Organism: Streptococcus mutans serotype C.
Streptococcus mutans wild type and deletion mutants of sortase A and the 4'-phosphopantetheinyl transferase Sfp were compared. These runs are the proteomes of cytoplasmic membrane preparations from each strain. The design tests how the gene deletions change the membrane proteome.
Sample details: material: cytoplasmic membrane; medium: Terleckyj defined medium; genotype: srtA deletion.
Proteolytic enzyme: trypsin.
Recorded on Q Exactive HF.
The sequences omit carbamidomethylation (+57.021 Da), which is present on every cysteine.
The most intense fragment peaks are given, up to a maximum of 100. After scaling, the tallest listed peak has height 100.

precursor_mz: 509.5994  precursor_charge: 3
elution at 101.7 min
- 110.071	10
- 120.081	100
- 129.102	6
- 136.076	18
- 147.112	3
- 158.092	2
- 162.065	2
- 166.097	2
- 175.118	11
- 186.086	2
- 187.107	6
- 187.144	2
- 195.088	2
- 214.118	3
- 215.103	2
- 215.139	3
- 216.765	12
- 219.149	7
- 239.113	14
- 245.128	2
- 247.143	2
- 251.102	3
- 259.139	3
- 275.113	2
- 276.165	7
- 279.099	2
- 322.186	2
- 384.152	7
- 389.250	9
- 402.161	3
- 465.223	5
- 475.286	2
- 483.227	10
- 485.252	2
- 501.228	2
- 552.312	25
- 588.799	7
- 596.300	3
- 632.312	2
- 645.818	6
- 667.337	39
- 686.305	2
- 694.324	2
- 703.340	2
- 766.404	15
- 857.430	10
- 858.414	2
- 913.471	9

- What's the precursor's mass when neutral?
  M = (m/z − 1.00728) × 3 = 1525.776 Da.

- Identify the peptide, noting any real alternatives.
  * VNADTIFVDYLTR 0.99

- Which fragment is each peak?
  y1 = 175.118; y2 = 276.165; y3 = 389.250; y4 = 552.312; y5 = 667.337; y6 = 766.404; y7 = 913.471; b2 = 214.118; b5 = 501.228; y1-NH3 = 158.092; y2-NH3 = 259.139; b6-H2O = 596.300; NA internal = 186.086; VD-CO internal = 187.107; TI-CO internal = 187.144; VD internal = 215.103; TI internal = 215.139; FV-CO internal = 219.149; FV internal = 247.143; DY-CO internal = 251.102; DY internal = 279.099; NADT internal = 402.161; imm(F) = 120.081; imm(Y) = 136.076

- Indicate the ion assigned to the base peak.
  The ion imm(F) gives the peak at m/z 120.081; it corresponds to the immonium ion of phenylalanine.

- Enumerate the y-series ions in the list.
  y1, y2, y3, y4, y5, y6 and y7.

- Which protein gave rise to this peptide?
  Phosphoesterase (IGS65_000200, A0AAX1K2M1), residues 146 to 158.

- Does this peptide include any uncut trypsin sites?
  Zero missed sites.